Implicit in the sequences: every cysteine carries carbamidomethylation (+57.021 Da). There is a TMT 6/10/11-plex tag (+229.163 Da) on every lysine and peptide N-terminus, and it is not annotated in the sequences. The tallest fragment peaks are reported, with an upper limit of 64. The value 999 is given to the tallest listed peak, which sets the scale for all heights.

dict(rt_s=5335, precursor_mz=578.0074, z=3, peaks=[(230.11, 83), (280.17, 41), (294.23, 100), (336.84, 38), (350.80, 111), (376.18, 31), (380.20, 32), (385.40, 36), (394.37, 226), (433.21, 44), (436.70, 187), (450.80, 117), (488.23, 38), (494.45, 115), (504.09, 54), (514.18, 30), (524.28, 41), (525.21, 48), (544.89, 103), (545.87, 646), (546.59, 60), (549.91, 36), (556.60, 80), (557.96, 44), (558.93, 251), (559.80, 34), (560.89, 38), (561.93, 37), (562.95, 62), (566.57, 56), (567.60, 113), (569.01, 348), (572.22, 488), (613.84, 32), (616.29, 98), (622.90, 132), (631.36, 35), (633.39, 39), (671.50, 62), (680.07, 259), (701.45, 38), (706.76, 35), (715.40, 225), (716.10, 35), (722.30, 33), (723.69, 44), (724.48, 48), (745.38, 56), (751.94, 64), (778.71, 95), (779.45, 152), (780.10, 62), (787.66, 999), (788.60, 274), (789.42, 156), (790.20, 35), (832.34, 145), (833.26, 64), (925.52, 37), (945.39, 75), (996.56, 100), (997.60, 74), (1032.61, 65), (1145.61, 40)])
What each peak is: 488.23 is y4, 616.29 is y5 +Q, 745.38 is y6 +E, 832.34 is y7 +S, 945.39 is y8 +I, 1032.61 is y9 +S, 1145.61 is y10 +L, 294.23 is b1++ +K, 350.80 is b2++ +L, 787.66 is b3 +S, 394.37 is b3++, 450.80 is b4++ +I, 494.45 is b5++ +S, 558.93 is b6++ +E, 622.90 is b7++ +Q, 680.07 is b8++ +N, 715.40 is b9++ +A, 779.45 is b10++ +Q, 572.22 is prec-H2O+++, 788.60 is b3 iso1, 833.26 is y7 iso1
Ranked matches:
1) KLSISEQNAQR (99%)
Modifications: only the fixed ones
Monoisotopic mass: 1731.0045 Da
Mass error: -2.4 ppm
Explained intensity: 55%
From protein: Apolipoprotein B-100 (Apob, Q7TMA5)
Location: 321-331
Taxon: Rattus norvegicus
Measured neutral mass: 1731.000 Da
Residues whose order the peaks leave open: none

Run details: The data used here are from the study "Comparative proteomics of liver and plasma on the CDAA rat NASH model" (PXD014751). The sample derives from Rattus norvegicus. Recorded for this sample: strain: Han Wistar (RjHan:WI); time: 12 weeks on diet; diet: CDAA and CSAA animals mixed in one TMT plex. Digestion protease: trypsin. Precursors were fragmented using CID; instrument: Orbitrap Fusion Lumos. Low-resolution MS/MS; allow 0.5 m/z on fragment masses.